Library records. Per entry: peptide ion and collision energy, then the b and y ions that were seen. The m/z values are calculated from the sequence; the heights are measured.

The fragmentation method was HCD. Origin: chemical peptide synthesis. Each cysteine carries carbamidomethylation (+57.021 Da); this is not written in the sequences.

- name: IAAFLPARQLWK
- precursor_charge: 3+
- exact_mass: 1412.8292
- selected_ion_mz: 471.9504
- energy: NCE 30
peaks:
147.1128: 18 "y1"
185.1284: 32 "b2"
256.1656: 4 "b3"
333.1921: 13 "y2"
403.2340: 3 "b4"
449.7665: 49 "y7^2+"
506.3085: 25 "y8^2+"
579.8428: 19 "y9^2+"
615.3613: 67 "y10^2+"
650.8799: 71 "y11^2+"
730.4359: 1 "y5"
801.4730: 4 "y6"
898.5258: 100 "y7"
968.5676: 8 "b9"
1011.6098: 11 "y8"
1158.6782: 3 "y9"
$$$$

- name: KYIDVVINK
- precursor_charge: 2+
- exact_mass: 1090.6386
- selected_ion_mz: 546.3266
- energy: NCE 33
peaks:
147.1128: 33 "y1"
261.1557: 100 "y2"
292.1656: 19 "b2"
374.2398: 57 "y3"
405.2496: 17 "b3"
473.3082: 26 "y4"
520.2766: 14 "b4"
572.3766: 17 "y5"
619.3450: 24 "b5"
687.4036: 26 "y6"
718.4134: 29 "b6"
800.4876: 36 "y7"
831.4974: 10 "b7"
963.5510: 26 "y8"
$$$$

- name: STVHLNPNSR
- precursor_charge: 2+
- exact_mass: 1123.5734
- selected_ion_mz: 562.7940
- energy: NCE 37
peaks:
175.1190: 13 "y1"
189.0870: 14 "b2"
262.1510: 5 "y2"
376.1939: 2 "y3"
419.2199: 63 "y7^2+"
425.2143: 23 "b4"
468.7541: 7 "y8^2+"
473.2467: 45 "y4"
538.2984: 6 "b5"
587.2896: 79 "y5"
652.3413: 4 "b6"
700.3737: 100 "y6"
837.4326: 56 "y7"
936.5010: 12 "y8"
$$$$

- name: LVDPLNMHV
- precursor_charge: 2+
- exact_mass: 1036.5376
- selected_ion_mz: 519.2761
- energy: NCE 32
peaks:
118.0863: 21 "y1"
213.1598: 31 "b2"
255.1452: 100 "y2"
328.1867: 11 "b3"
355.6863: 11 "y6^2+"
386.1856: 13 "y3"
413.1998: 6 "y7^2+"
500.2286: 16 "y4"
613.3126: 12 "y5"
710.3654: 77 "y6"
825.3923: 52 "y7"
$$$$

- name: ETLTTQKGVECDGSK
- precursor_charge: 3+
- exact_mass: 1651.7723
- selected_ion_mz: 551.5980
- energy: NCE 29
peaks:
147.1128: 21 "y1"
231.0975: 10 "b2"
291.1663: 19 "y3"
406.1932: 10 "y4"
490.2293: 14 "y9^2+"
554.2586: 14 "y10^2+"
566.2239: 16 "y5"
604.7824: 74 "y11^2+"
624.3005: 8 "b11^2+"
655.3063: 100 "y12^2+"
695.2665: 30 "y6"
710.3246: 4 "b13^2+"
711.8483: 45 "y13^2+"
753.8407: 3 "b14^2+"
762.3721: 10 "y14^2+"
794.3349: 5 "y7"
851.3564: 32 "y8"
859.4520: 2 "b8"
979.4513: 11 "y9"
$$$$

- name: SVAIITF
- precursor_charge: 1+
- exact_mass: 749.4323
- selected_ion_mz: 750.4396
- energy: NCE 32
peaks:
166.0863: 1 "y1"
187.1077: 17 "b2"
258.1448: 100 "b3"
267.1339: 11 "y2"
371.2289: 48 "b4"
380.2180: 2 "y3"
484.3130: 4 "b5"
585.3607: 1 "b6"
$$$$

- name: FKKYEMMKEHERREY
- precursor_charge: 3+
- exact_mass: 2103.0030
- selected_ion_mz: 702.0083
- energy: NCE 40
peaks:
182.0812: 5 "y1"
276.1707: 16 "b2"
312.1666: 5 "y4^2+"
445.2174: 16 "y6^2+"
467.2249: 17 "y3"
567.3289: 4 "b4"
573.7861: 4 "y8^2+"
623.3260: 34 "y4"
639.3064: 9 "y9^2+"
704.8267: 44 "y10^2+"
769.3480: 91 "y11^2+"
850.8796: 100 "y12^2+"
889.4275: 11 "y6"
914.9271: 77 "y13^2+"
958.4525: 7 "b7"
978.9745: 4 "y14^2+"
1018.4701: 3 "y7"
1146.5651: 3 "y8"
1277.6056: 2 "y9"
$$$$

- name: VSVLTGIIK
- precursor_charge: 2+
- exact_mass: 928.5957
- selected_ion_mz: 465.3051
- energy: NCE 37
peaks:
147.1128: 37 "y1"
187.1077: 74 "b2"
260.1969: 100 "y2"
286.1761: 5 "b3"
373.2809: 14 "y3"
430.3024: 35 "y4"
531.3501: 66 "y5"
644.4341: 56 "y6"
743.5026: 23 "y7"
830.5346: 29 "y8"
$$$$

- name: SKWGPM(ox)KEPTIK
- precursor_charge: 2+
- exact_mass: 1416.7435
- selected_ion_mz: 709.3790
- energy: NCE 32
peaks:
147.1128: 55 "y1"
216.1343: 79 "b2"
260.1969: 24 "y2"
361.2445: 6 "y3"
402.2136: 52 "b3"
458.2973: 64 "y4"
459.2350: 15 "b4"
480.2652: 24 "y8^2+"
508.7759: 15 "y9^2+"
579.7842: 12 "b10^2+"
587.3399: 9 "y5"
601.8156: 100 "y10^2+"
636.3263: 24 "b11^2+"
665.8630: 12 "y11^2+"
715.4349: 12 "y6"
959.5230: 21 "y8"
1016.5445: 61 "y9"
1158.5612: 9 "b10"
1202.6238: 24 "y10"
1271.6453: 12 "b11"
$$$$

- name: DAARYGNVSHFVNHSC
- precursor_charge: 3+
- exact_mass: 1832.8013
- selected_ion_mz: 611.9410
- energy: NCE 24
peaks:
179.0485: 68 "y1"
187.0713: 7 "b2"
266.0805: 100 "y2"
374.6723: 7 "b7^2+"
403.1394: 13 "y3"
414.2096: 3 "b4"
424.2065: 12 "b8^2+"
450.6927: 55 "y7^2+"
467.7225: 13 "b9^2+"
494.2087: 23 "y8^2+"
517.1824: 15 "y4"
536.2520: 78 "b10^2+"
543.7429: 3 "y9^2+"
577.2729: 2 "b5"
609.7861: 43 "b11^2+"
616.2508: 23 "y5"
629.2751: 3 "y11^2+"
659.3204: 18 "b12^2+"
710.8068: 3 "y12^2+"
716.3419: 45 "b13^2+"
748.3373: 20 "b7"
763.3192: 40 "y6"
784.8713: 55 "b14^2+"
824.3759: 3 "y14^2+"
828.3873: 25 "b15^2+"
847.4057: 17 "b8"
900.3781: 13 "y7"
934.4377: 30 "b9"
987.4101: 7 "y8"
$$$$

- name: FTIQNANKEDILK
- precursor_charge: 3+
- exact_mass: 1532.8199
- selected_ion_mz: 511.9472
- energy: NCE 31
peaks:
147.1128: 38 "y1"
187.1441: 32 "y3^2+"
249.1234: 38 "b2"
260.1969: 24 "y2"
373.2263: 1 "y6^2+"
373.2809: 15 "y3"
430.2478: 3 "y7^2+"
465.7664: 3 "y8^2+"
488.3079: 7 "y4"
490.2660: 2 "b4"
522.7878: 21 "y9^2+"
581.2804: 2 "b10^2+"
586.8171: 51 "y10^2+"
604.3090: 1 "b5"
617.3505: 10 "y5"
643.3591: 100 "y11^2+"
693.8830: 70 "y12^2+"
745.4454: 6 "y6"
859.4883: 9 "y7"
930.5255: 8 "y8"
1044.5684: 23 "y9"
1161.5535: 2 "b10"
1172.6270: 6 "y10"
$$$$

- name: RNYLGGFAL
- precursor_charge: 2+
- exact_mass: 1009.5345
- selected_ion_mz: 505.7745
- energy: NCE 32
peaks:
132.1019: 45 "y1"
203.1390: 33 "y2"
271.1513: 1 "b2"
274.1530: 2 "b4^2+"
302.6637: 5 "b5^2+"
331.1745: 3 "b6^2+"
434.2146: 5 "b3"
547.2987: 10 "b4"
604.3202: 9 "b5"
661.3416: 85 "b6"
808.4100: 100 "b7"
879.4471: 46 "b8"
$$$$

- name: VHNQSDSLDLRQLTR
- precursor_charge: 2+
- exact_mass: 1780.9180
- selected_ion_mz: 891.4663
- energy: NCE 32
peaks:
175.1190: 45 "y1"
237.1346: 87 "b2"
276.1666: 8 "y2"
351.1775: 31 "b3"
389.2507: 6 "y3"
479.2361: 13 "b4"
517.3093: 19 "y4"
551.3224: 40 "y9^2+"
566.2681: 6 "b5"
681.2951: 38 "b6"
716.3812: 7 "y12^2+"
753.8866: 3 "b13^2+"
768.3271: 5 "b7"
773.4026: 33 "y13^2+"
786.4944: 100 "y6"
841.9321: 27 "y14^2+"
881.4112: 5 "b8"
901.5214: 4 "y7"
996.4381: 57 "b9"
1101.6375: 44 "y9"
1265.6233: 6 "b11"
1431.7550: 4 "y12"
1545.7980: 6 "y13"
1607.8136: 4 "b14"
$$$$

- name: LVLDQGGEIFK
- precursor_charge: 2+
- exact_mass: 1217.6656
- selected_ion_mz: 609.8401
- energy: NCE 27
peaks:
147.1128: 3 "y1"
213.1598: 54 "b2"
294.1812: 7 "y2"
326.2438: 5 "b3"
389.7083: 4 "y7^2+"
407.2653: 3 "y3"
441.2708: 4 "b4"
503.7638: 20 "y9^2+"
553.2980: 4 "y10^2+"
569.3293: 2 "b5"
593.3293: 4 "y5"
650.3508: 22 "y6"
778.4094: 19 "y7"
893.4363: 46 "y8"
1006.5204: 100 "y9"
1105.5887: 6 "y10"
$$$$